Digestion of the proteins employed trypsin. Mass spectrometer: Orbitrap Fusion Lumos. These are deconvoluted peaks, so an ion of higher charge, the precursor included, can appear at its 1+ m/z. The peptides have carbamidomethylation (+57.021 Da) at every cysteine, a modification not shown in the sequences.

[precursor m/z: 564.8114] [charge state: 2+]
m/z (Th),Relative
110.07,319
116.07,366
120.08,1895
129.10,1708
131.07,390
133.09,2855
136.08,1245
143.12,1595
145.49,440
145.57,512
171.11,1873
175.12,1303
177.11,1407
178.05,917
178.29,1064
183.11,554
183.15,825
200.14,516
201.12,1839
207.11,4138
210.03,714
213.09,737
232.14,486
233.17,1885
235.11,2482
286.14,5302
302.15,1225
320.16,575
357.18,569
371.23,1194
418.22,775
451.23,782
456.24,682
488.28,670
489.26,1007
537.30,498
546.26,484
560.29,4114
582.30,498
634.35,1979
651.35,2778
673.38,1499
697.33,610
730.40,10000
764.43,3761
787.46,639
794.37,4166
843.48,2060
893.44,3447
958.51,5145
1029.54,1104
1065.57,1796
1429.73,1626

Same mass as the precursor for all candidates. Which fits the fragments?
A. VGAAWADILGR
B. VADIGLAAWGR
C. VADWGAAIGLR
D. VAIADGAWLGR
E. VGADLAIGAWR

B; VADIGLAAWGR. b and y ions matched: 3 for A, 13 for B, 6 for C, 5 for D and 5 for E.

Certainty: confident
Peaks accounted for:
* 143.12 = a2
* 171.11 = b2
* 175.12 = y1
* 232.14 = y2
* 286.14 = b3
* 357.18 = internal ADIG
* 418.22 = y3
* 456.24 = b5
* 489.26 = y4
* 560.29 = y5
* 673.38 = y6
* 730.40 = y7
* 843.48 = y8
* 958.51 = y9
* 1029.54 = y10